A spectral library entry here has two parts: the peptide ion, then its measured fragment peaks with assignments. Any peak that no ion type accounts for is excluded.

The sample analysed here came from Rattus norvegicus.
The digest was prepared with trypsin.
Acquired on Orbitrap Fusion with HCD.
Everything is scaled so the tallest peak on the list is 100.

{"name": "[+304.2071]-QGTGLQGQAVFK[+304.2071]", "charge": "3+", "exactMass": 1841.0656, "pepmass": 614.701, "peaks": [
  {"moz": 120.081, "intensity": 87, "ion": "imm F"},
  {"moz": 143.118, "intensity": 13, "ion": "int GL-CO"},
  {"moz": 158.093, "intensity": 8, "ion": "int QG-CO"},
  {"moz": 171.113, "intensity": 10, "ion": "int GL"},
  {"moz": 186.088, "intensity": 33, "ion": "int QG"},
  {"moz": 242.150, "intensity": 6, "ion": "int LQ"},
  {"moz": 257.125, "intensity": 8, "ion": "int GQA"},
  {"moz": 305.215, "intensity": 19, "ion": "cleaved tag"},
  {"moz": 314.147, "intensity": 5, "ion": "int QGQ"},
  {"moz": 433.274, "intensity": 21, "ion": "b1+"},
  {"moz": 451.321, "intensity": 54, "ion": "y1+"},
  {"moz": 490.295, "intensity": 12, "ion": "b2+"},
  {"moz": 563.349, "intensity": 5, "ion": "a3+"},
  {"moz": 591.344, "intensity": 15, "ion": "b3+"},
  {"moz": 598.390, "intensity": 63, "ion": "y2+"},
  {"moz": 630.355, "intensity": 6, "ion": "b4-H2O+"},
  {"moz": 648.365, "intensity": 100, "ion": "b4+"},
  {"moz": 697.458, "intensity": 15, "ion": "y3+"},
  {"moz": 733.454, "intensity": 18, "ion": "a5+"},
  {"moz": 761.448, "intensity": 47, "ion": "b5+"},
  {"moz": 768.493, "intensity": 8, "ion": "y4+"},
  {"moz": 889.509, "intensity": 15, "ion": "b6+"},
  {"moz": 946.529, "intensity": 7, "ion": "b7+"}
]}
Reliability: high, 90%

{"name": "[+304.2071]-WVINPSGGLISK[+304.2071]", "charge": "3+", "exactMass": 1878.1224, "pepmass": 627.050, "peaks": [
  {"moz": 157.098, "intensity": 10, "ion": "int PS-CO"},
  {"moz": 167.082, "intensity": 7, "ion": "int PS-H2O"},
  {"moz": 185.093, "intensity": 9, "ion": "int PS"},
  {"moz": 201.124, "intensity": 2, "ion": "int IS"},
  {"moz": 202.083, "intensity": 3, "ion": "int SGG"},
  {"moz": 212.103, "intensity": 6, "ion": "int NP"},
  {"moz": 224.103, "intensity": 13, "ion": "int PSG-H2O"},
  {"moz": 228.135, "intensity": 10, "ion": "int IN"},
  {"moz": 242.114, "intensity": 6, "ion": "int PSG"},
  {"moz": 281.125, "intensity": 6, "ion": "int NPS-H2O"},
  {"moz": 299.136, "intensity": 28, "ion": "int NPS"},
  {"moz": 305.215, "intensity": 15, "ion": "cleaved tag"},
  {"moz": 412.220, "intensity": 7, "ion": "int INPS"},
  {"moz": 451.321, "intensity": 36, "ion": "y1+"},
  {"moz": 463.300, "intensity": 17, "ion": "a1+"},
  {"moz": 491.295, "intensity": 67, "ion": "b1+"},
  {"moz": 520.342, "intensity": 2, "ion": "y2-H2O+"},
  {"moz": 538.353, "intensity": 100, "ion": "y2+"},
  {"moz": 562.369, "intensity": 10, "ion": "a2+"},
  {"moz": 590.364, "intensity": 94, "ion": "b2+"},
  {"moz": 651.438, "intensity": 35, "ion": "y3+"},
  {"moz": 675.453, "intensity": 6, "ion": "a3+"},
  {"moz": 703.448, "intensity": 60, "ion": "b3+"},
  {"moz": 764.522, "intensity": 3, "ion": "y4+"},
  {"moz": 789.496, "intensity": 8, "ion": "a4+"},
  {"moz": 817.491, "intensity": 73, "ion": "b4+"},
  {"moz": 821.542, "intensity": 3, "ion": "y5+"},
  {"moz": 878.565, "intensity": 6, "ion": "y6+"},
  {"moz": 1115.620, "intensity": 10, "ion": "b8+"}
]}
Reliability: very high, 99%

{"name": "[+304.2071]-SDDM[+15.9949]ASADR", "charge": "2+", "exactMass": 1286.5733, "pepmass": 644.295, "peaks": [
  {"moz": 158.093, "intensity": 9, "ion": "y1-NH3+"},
  {"moz": 175.119, "intensity": 100, "ion": "y1+"},
  {"moz": 273.120, "intensity": 9, "ion": "y2-NH3+"},
  {"moz": 290.147, "intensity": 3, "ion": "y2+"},
  {"moz": 305.215, "intensity": 2, "ion": "cleaved tag"},
  {"moz": 361.183, "intensity": 12, "ion": "y3+"},
  {"moz": 364.252, "intensity": 2, "ion": "a1+"},
  {"moz": 392.246, "intensity": 2, "ion": "b1+"},
  {"moz": 431.189, "intensity": 4, "ion": "y4-NH3+"},
  {"moz": 448.215, "intensity": 8, "ion": "y4+"},
  {"moz": 479.279, "intensity": 8, "ion": "a2+"},
  {"moz": 507.275, "intensity": 14, "ion": "b2+"},
  {"moz": 519.253, "intensity": 13, "ion": "y5+"},
  {"moz": 594.306, "intensity": 22, "ion": "a3+"},
  {"moz": 602.290, "intensity": 62, "ion": "y6-CH4SO+"},
  {"moz": 612.296, "intensity": 43, "ion": "precursor-CH4SO++"},
  {"moz": 622.302, "intensity": 20, "ion": "b3+"},
  {"moz": 705.338, "intensity": 7, "ion": "b4-CH4SO+"},
  {"moz": 717.317, "intensity": 37, "ion": "y7-CH4SO+"},
  {"moz": 776.380, "intensity": 3, "ion": "b5-CH4SO+"},
  {"moz": 832.344, "intensity": 4, "ion": "y8-CH4SO+"},
  {"moz": 840.379, "intensity": 2, "ion": "b5+"},
  {"moz": 863.406, "intensity": 4, "ion": "b6-CH4SO+"},
  {"moz": 1049.477, "intensity": 3, "ion": "b8-CH4SO+"}
]}
Reliability: very high, 99%

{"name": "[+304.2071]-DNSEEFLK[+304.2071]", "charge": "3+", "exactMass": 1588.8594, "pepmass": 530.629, "peaks": [
  {"moz": 120.081, "intensity": 100, "ion": "imm F"},
  {"moz": 199.072, "intensity": 8, "ion": "int SE-H2O"},
  {"moz": 217.082, "intensity": 1, "ion": "int SE"},
  {"moz": 241.082, "intensity": 5, "ion": "int EE-H2O"},
  {"moz": 259.093, "intensity": 4, "ion": "int EE"},
  {"moz": 282.706, "intensity": 1, "ion": "y2++"},
  {"moz": 305.215, "intensity": 13, "ion": "cleaved tag"},
  {"moz": 420.242, "intensity": 23, "ion": "b1+"},
  {"moz": 451.321, "intensity": 90, "ion": "y1+"},
  {"moz": 506.290, "intensity": 4, "ion": "a2+"},
  {"moz": 534.285, "intensity": 21, "ion": "b2+"},
  {"moz": 564.405, "intensity": 34, "ion": "y2+"},
  {"moz": 593.323, "intensity": 8, "ion": "a3+"},
  {"moz": 603.307, "intensity": 16, "ion": "b3-H2O+"},
  {"moz": 621.317, "intensity": 24, "ion": "b3+"},
  {"moz": 711.473, "intensity": 7, "ion": "y3+"},
  {"moz": 722.365, "intensity": 9, "ion": "a4+"},
  {"moz": 732.349, "intensity": 3, "ion": "b4-H2O+"},
  {"moz": 750.359, "intensity": 33, "ion": "b4+"},
  {"moz": 840.516, "intensity": 1, "ion": "y4+"},
  {"moz": 851.407, "intensity": 12, "ion": "a5+"},
  {"moz": 862.374, "intensity": 1, "ion": "b5-NH3+"},
  {"moz": 879.402, "intensity": 38, "ion": "b5+"},
  {"moz": 1026.472, "intensity": 3, "ion": "b6+"}
]}
Reliability: very high, 99%

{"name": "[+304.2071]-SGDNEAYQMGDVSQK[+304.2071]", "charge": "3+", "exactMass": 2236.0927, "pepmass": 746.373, "peaks": [
  {"moz": 136.076, "intensity": 100, "ion": "imm Y"},
  {"moz": 187.108, "intensity": 8, "ion": "int VS"},
  {"moz": 207.113, "intensity": 7, "ion": "int AY-CO"},
  {"moz": 216.098, "intensity": 2, "ion": "int SQ"},
  {"moz": 235.108, "intensity": 2, "ion": "int AY"},
  {"moz": 244.093, "intensity": 2, "ion": "int NE"},
  {"moz": 292.130, "intensity": 19, "ion": "int YQ"},
  {"moz": 304.097, "intensity": 10, "ion": "int MGD"},
  {"moz": 305.215, "intensity": 12, "ion": "cleaved tag"},
  {"moz": 392.248, "intensity": 9, "ion": "b1+"},
  {"moz": 432.155, "intensity": 2, "ion": "int QMGD"},
  {"moz": 449.269, "intensity": 5, "ion": "b2+"},
  {"moz": 451.321, "intensity": 47, "ion": "y1+"},
  {"moz": 561.368, "intensity": 2, "ion": "y2-H2O+"},
  {"moz": 562.353, "intensity": 8, "ion": "y2-NH3+"},
  {"moz": 564.296, "intensity": 27, "ion": "b3+"},
  {"moz": 579.380, "intensity": 13, "ion": "y2+"},
  {"moz": 649.385, "intensity": 2, "ion": "y3-NH3+"},
  {"moz": 660.330, "intensity": 2, "ion": "b4-H2O+"},
  {"moz": 666.412, "intensity": 49, "ion": "y3+"},
  {"moz": 678.339, "intensity": 37, "ion": "b4+"},
  {"moz": 765.478, "intensity": 8, "ion": "y4+"},
  {"moz": 779.386, "intensity": 12, "ion": "a5+"},
  {"moz": 807.382, "intensity": 52, "ion": "b5+"},
  {"moz": 850.423, "intensity": 12, "ion": "a6+"},
  {"moz": 860.407, "intensity": 5, "ion": "b6-H2O+"},
  {"moz": 861.391, "intensity": 4, "ion": "b6-NH3+"},
  {"moz": 878.418, "intensity": 87, "ion": "b6+"},
  {"moz": 880.506, "intensity": 4, "ion": "y5+"},
  {"moz": 937.530, "intensity": 9, "ion": "y6+"},
  {"moz": 1013.491, "intensity": 7, "ion": "a7+"},
  {"moz": 1041.484, "intensity": 20, "ion": "b7+"},
  {"moz": 1068.567, "intensity": 4, "ion": "y7+"},
  {"moz": 1169.539, "intensity": 2, "ion": "b8+"}
]}
Reliability: very high, 99%